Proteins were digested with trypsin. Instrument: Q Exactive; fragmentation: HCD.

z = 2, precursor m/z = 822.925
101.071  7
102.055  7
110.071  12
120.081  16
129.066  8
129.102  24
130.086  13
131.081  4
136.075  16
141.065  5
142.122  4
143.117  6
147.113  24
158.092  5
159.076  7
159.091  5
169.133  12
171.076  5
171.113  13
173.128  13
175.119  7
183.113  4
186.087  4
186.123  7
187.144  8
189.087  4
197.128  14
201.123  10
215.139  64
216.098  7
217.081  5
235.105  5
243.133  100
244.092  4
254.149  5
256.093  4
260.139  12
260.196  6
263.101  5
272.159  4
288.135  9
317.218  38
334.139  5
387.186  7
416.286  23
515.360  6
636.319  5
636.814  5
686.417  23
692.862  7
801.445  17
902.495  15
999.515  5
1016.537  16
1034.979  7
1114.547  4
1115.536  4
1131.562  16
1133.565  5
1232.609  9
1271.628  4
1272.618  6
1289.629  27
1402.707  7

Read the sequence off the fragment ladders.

The precursor is at m/z 822.925, its charge is 2+, and its neutral mass is 1643.835 Da.

The y ions, taken from the C-terminus, build up from water plus a proton (19.018):
y1 147.113: +128.095 = K
y2 260.196: +113.083 = L/I
y3 317.218: +57.022 = G
y4 416.286: +99.068 = V
y5 515.360: +99.074 = V
y7 686.417: +171.057 = maybe G + N; order not shown
y8 801.445: +115.028 = D
y9 902.495: +101.050 = T
y10 1016.537: +114.042 = N
y11 1131.562: +115.025 = D
y12 1232.609: +101.047 = T
y13 1289.629: +57.020 = G
y14 1402.707: +113.078 = L/I
From the last y ion to the whole peptide (MH+): 242.14 = maybe E + L/I, or K + N; order not shown

From these steps alone: [gap 242.14]LGTDNTD[gap 171.057]VVGLK. Any L could be I.

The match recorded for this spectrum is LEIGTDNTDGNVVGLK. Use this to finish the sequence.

LE accounts for the 242.14 gap (calc. 242.127).
GN accounts for the 171.057 gap (calc. 171.064).
Its calculated mass is 1643.837 Da, and the precursor gives 1643.835.

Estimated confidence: high
What each peak is:
* 102.055 = imm(E)
* 129.102 = y1-H2O+
* 130.086 = y1-NH3+
* 131.081 = GT-CO internal
* 141.065 = GT-H2O internal
* 143.117 = IG-CO internal
* 147.113 = y1+
* 159.076 = GT internal
* 171.113 = IG internal
* 189.087 = TD-CO internal
* 215.139 = a2+
* 216.098 = NT internal
* 217.081 = TD internal
* 243.133 = b2+
* 254.149 = IGT-H2O internal
* 260.196 = y2+
* 272.159 = IGT internal
* 317.218 = y3+
* 387.186 = IGTD internal
* 416.286 = y4+
* 515.360 = y5+
* 636.319 = y13-H2O++
* 636.814 = y13-H2O++ iso1
* 686.417 = y7+
* 692.862 = y14-H2O++
* 801.445 = y8+
* 902.495 = y9+
* 999.515 = y10-NH3+
* 1016.537 = y10+
* 1131.562 = y11+
* 1232.609 = y12+
* 1271.628 = y13-H2O+
* 1289.629 = y13+
* 1402.707 = y14+